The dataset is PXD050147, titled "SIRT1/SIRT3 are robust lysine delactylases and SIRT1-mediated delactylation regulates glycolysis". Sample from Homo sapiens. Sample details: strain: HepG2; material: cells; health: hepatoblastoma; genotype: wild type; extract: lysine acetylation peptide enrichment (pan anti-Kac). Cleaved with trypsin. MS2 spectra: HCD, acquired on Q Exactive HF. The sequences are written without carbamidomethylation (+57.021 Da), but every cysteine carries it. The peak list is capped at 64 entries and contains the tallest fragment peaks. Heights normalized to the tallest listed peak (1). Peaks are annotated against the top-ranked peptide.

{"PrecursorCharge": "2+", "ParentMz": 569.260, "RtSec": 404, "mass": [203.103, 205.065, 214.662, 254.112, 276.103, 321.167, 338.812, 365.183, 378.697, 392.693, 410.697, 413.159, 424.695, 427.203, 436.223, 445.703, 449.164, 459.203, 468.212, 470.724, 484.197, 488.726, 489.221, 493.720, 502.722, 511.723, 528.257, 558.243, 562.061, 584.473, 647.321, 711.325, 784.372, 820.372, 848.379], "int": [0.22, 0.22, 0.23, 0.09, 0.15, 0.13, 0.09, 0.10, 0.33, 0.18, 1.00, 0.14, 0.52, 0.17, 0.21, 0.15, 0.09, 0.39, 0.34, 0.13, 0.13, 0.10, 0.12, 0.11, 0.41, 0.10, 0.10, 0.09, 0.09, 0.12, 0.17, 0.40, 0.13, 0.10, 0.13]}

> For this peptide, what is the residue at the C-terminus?
Proline (P)

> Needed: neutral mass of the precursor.
Multiplying (m/z − 1.00728) by 2 gives a neutral mass of 1136.505 Da.

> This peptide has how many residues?
It has 11 residues.

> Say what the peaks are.
203.10: y2+; 205.07: b2+; 276.10: b3+; 413.16: b4+; 484.20: b5+; 711.33: b7+; 848.38: b8+; 424.70: b8++; 468.21: b9++; 511.72: b10++; 647.32: b7-CH4SO+; 459.20: b9-H2O++; 502.72: b10-H2O++

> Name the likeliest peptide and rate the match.
M[Oxidation]GAHAGK[Acetyl]HSSP
Conf.: 99%
Alternatives: none close

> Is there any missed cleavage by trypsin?
None.